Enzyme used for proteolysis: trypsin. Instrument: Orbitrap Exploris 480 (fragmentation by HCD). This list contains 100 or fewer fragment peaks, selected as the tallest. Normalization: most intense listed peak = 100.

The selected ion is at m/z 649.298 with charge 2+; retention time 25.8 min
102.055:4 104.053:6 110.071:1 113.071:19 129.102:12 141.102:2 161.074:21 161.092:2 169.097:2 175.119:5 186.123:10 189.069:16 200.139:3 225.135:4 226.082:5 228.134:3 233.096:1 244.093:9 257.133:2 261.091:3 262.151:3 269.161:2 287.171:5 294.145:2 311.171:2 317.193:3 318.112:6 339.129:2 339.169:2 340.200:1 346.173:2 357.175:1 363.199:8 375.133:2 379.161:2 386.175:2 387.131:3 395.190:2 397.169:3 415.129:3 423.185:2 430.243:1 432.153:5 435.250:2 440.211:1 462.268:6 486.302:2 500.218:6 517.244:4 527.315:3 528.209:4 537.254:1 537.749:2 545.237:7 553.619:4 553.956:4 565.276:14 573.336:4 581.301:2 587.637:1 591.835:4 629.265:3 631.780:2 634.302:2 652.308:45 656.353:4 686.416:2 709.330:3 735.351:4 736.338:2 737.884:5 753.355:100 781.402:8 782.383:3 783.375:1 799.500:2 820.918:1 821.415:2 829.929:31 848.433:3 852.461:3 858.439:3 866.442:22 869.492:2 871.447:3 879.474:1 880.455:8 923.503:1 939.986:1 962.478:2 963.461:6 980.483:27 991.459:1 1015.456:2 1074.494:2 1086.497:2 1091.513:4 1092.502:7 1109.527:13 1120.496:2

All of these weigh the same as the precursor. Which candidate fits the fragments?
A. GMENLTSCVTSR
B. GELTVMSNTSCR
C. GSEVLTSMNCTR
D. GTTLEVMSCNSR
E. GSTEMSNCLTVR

Best fit: A
Matches among the b and y ions: 14 for A, 1 for B, 1 for C, 2 for D and 1 for E.

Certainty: confident, 99%
Assigned peaks: [(175.119, "y1+"), (262.151, "y2+"), (363.199, "y3+"), (462.268, "y4+"), (565.276, "y5+"), (652.308, "y6+"), (753.355, "y7+"), (866.442, "y8+"), (980.483, "y9+"), (1109.527, "y10+"), (189.069, "b2+"), (318.112, "b3+"), (432.153, "b4+"), (545.237, "b5+"), (346.173, "y3-NH3+"), (634.302, "y6-H2O+"), (735.351, "y7-H2O+"), (848.433, "y8-H2O+"), (962.478, "y9-H2O+"), (963.461, "y9-NH3+"), (1091.513, "y10-H2O+"), (1092.502, "y10-NH3+"), (415.129, "b4-NH3+"), (528.209, "b5-NH3+"), (629.265, "b6-NH3+"), (161.074, "a2+"), (517.244, "a5+"), (200.139, "internal NL-CO"), (226.082, "internal EN-H2O"), (228.134, "internal NL"), (233.096, "internal ME-CO"), (244.093, "internal EN"), (261.091, "internal ME"), (339.169, "internal ENL-H2O"), (357.175, "internal ENL"), (375.133, "internal MEN"), (102.055, "E immonium"), (104.053, "M immonium")]